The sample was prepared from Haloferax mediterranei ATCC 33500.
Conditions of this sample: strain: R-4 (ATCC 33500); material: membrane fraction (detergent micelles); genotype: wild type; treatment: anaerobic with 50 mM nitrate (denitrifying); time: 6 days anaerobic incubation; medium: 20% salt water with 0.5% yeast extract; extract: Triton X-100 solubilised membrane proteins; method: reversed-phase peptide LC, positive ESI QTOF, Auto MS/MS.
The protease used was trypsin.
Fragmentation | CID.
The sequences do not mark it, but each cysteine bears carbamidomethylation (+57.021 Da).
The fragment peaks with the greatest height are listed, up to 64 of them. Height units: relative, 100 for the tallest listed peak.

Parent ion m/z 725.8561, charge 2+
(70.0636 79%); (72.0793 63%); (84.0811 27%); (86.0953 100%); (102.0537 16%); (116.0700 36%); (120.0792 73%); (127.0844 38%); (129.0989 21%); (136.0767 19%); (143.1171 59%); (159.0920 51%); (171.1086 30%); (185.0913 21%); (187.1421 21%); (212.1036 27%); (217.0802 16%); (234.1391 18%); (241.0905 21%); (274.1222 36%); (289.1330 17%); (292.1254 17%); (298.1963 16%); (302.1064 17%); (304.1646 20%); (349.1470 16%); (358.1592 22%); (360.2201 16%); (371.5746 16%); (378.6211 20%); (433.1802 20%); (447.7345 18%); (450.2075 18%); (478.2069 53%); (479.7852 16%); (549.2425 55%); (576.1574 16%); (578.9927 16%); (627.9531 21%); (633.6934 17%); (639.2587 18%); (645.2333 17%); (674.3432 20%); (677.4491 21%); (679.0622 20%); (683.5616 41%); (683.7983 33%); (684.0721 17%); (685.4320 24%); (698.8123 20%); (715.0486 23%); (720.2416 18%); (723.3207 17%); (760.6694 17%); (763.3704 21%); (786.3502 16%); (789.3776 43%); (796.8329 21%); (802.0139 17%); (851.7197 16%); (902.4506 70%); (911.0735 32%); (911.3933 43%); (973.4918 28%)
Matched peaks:
  304.16 y(2)
  674.34 y(6)
  789.38 y(7)
  902.45 y(8)
  973.49 y(9)
  292.13 b(2)
  478.21 b(3)
  549.24 b(4)
  274.12 b(2)-H2O
  450.21 a(3)
  86.10 imm L/I
  102.05 imm E
  120.08 imm F
  159.09 imm W
Leading candidate: (+43.01)-TFWALDADLAER
Estimated probability: 90%
Mods: carbamylation on the N-terminus; Elemental formula: C65H95N17O21; Matched intensity: 33%; From protein: A-type ATP synthase subunit A (atpA, I3R1D1); Taxon: Haloferax mediterranei; Observed mass: 1449.698 Da; Residues whose order the peaks leave open: T1-F2, A7-A10, E11-R12